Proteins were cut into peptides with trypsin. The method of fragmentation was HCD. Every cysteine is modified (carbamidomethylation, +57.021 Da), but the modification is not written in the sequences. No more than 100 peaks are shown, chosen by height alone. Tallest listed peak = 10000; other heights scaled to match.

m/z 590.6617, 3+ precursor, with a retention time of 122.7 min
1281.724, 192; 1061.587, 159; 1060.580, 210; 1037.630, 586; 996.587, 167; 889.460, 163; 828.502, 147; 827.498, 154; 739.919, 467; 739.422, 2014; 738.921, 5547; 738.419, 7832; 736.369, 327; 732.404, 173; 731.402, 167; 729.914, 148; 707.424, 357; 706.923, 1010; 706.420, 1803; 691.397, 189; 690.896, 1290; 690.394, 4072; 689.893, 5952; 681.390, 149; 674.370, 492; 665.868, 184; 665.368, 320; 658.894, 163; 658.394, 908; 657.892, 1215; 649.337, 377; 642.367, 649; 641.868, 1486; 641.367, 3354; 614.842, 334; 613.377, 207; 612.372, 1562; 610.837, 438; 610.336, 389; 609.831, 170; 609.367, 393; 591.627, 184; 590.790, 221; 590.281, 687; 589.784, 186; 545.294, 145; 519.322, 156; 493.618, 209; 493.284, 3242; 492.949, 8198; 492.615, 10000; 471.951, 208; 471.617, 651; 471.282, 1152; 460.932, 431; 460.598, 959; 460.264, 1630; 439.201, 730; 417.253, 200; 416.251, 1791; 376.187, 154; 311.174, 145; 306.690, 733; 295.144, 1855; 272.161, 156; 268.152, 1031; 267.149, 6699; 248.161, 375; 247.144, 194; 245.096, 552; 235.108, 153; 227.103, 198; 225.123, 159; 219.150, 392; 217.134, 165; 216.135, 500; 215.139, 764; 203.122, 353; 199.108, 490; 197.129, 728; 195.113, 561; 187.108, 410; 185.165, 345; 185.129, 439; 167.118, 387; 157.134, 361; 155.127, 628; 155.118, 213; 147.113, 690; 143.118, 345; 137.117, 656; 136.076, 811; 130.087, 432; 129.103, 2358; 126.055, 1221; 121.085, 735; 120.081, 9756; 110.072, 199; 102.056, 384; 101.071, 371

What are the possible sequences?
FFPPPM(ox)PLSKPVPATK
Assignment confidence: firm, 99%
Runners-up: nothing close

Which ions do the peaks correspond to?
imm. F (120.08) | imm. F M+1 (121.09) | y1-H2O (129.10) | y1-NH3 (130.09) | y1 (147.11) | internal PP-CO (167.12) | internal PP (195.11) | internal PV (197.13) | internal SK (216.14) | internal PM(ox) (245.10) | y2 (248.16) | a2 (267.15) | a2 M+1 (268.15) | b2 (295.14) | y6²⁺ (306.69) | y4 (416.25) | y4 M+1 (417.25) | internal PPPM(ox) (439.20) | y13³⁺ (460.26) | y13³⁺ M+1 (460.60) | y13³⁺ M+2 (460.93) | y14³⁺ (492.62) | y14³⁺ M+1 (492.95) | y14³⁺ M+2 (493.28) | y14³⁺ M+3 (493.62) | y10²⁺ (519.32) | y12-CH4SO²⁺ (609.37) | y6 (612.37) | y6 M+1 (613.38) | y12²⁺ (641.37) | y12²⁺ M+1 (641.87) | y12²⁺ M+2 (642.37) | internal PPPM(ox)PL (649.34) | y13-CH4SO²⁺ (657.89) | y13-CH4SO²⁺ M+1 (658.39) | y13-CH4SO²⁺ M+2 (658.89) | y13²⁺ (689.89) | y13²⁺ M+1 (690.39) | y13²⁺ M+2 (690.90) | y13²⁺ M+3 (691.40) | y14-CH4SO²⁺ (706.42) | y14-CH4SO²⁺ M+1 (706.92) | y14-CH4SO²⁺ M+2 (707.42) | y14²⁺ (738.42) | y14²⁺ M+1 (738.92) | y14²⁺ M+2 (739.42) | y14²⁺ M+3 (739.92) | y8 (827.50) | y8 M+1 (828.50) | y10 (1037.63) | y12 (1281.72)